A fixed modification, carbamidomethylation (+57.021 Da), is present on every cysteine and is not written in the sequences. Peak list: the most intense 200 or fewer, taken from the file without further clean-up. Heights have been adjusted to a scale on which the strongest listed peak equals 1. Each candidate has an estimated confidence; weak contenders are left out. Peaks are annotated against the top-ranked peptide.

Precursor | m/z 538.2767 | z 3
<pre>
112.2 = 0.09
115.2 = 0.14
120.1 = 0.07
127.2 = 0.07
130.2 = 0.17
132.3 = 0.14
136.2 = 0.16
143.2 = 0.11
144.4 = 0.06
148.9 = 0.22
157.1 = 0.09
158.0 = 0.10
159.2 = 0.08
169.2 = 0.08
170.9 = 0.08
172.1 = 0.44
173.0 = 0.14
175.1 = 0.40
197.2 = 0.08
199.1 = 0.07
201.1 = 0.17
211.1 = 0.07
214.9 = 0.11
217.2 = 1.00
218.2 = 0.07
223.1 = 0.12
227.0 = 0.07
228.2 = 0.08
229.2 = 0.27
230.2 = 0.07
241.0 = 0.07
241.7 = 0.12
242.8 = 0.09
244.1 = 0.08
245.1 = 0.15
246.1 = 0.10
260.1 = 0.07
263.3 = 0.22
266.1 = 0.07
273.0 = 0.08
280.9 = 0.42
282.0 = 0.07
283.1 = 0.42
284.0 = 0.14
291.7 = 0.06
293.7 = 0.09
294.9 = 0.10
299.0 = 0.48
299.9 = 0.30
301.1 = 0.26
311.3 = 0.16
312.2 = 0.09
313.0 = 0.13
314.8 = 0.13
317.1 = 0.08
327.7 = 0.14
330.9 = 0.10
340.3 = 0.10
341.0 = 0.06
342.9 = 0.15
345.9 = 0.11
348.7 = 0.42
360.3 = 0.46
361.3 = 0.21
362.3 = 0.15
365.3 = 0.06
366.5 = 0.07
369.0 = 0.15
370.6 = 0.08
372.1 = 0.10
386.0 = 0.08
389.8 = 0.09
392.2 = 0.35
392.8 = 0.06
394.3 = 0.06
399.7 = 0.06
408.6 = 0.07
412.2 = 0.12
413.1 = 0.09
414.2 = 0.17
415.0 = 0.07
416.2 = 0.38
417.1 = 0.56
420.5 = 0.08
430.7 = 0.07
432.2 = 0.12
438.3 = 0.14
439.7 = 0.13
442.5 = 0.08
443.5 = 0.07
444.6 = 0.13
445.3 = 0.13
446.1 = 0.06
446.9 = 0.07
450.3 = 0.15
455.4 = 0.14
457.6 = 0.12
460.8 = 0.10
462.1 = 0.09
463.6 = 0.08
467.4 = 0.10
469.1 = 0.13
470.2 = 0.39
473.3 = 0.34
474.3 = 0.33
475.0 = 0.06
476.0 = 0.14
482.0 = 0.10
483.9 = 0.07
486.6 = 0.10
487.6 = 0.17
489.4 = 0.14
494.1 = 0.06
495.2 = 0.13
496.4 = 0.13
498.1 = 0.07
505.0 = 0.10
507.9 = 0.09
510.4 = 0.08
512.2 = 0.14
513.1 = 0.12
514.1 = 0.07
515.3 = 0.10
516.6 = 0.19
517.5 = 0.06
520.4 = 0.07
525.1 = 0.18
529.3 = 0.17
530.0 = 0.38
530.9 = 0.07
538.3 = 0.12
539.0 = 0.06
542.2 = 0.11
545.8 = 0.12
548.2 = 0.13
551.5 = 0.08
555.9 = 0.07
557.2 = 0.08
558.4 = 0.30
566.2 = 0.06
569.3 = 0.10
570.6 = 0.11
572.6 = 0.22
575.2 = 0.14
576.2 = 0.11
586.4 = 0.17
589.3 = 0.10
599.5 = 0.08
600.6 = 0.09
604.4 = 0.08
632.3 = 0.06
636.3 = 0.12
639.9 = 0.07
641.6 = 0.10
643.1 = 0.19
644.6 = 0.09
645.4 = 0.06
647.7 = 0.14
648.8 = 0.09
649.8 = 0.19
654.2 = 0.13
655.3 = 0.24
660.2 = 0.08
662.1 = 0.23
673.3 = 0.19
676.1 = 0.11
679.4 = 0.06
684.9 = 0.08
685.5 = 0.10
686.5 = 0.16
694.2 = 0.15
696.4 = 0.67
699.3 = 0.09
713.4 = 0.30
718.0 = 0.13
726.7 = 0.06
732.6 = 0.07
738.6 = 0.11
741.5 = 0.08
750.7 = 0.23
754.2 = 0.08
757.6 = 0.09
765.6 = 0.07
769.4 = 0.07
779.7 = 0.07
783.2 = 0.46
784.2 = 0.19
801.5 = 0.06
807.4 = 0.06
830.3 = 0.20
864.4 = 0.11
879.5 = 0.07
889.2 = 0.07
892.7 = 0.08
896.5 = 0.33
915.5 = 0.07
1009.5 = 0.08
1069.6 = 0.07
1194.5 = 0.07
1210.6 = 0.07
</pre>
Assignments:
- y1 +R, 175.1
- y2 +H, 312.2
- y4 +TG, 470.2
- y6 +PE, 696.4
- y6^2, 348.7
- y7^2 +S, 392.2
- y8 +L, 896.5
- y9 +L, 1009.5
- y11^2 +FD, 636.3
- y12^2 +P, 684.9
- y13^2 +I, 741.5
- b2 +MI, 245.1
- b7^2, 416.2
- b9^2 +SP, 507.9
- a2, 217.2
- imm(F), 120.1
Interpretation: MIPFDLLSPETGHR
Certainty: near certain, 99%
Mods: none | Chemical formula: C72H113N19O21S | Precursor error: +0.2 ppm | Matched intensity: 17% | Bonds covered: 11 of 13 | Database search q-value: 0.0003 | Precursor neutral mass: 1611.808 Da | Stretches of unproven order: F4-D5, T11-G12

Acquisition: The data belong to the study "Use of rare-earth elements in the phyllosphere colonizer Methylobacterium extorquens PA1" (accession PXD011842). This one is from Methylorubrum extorquens PA1. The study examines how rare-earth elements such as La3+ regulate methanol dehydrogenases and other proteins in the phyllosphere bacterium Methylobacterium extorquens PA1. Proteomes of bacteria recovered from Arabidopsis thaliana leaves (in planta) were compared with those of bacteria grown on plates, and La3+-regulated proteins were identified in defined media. Conditions of this sample: strain: PA1; material: bacterial cells. The enzyme used for digestion was trypsin. Instrument: Orbitrap Fusion; fragmentation: HCD. Fragments were measured at unit resolution, so match them within 0.5 m/z.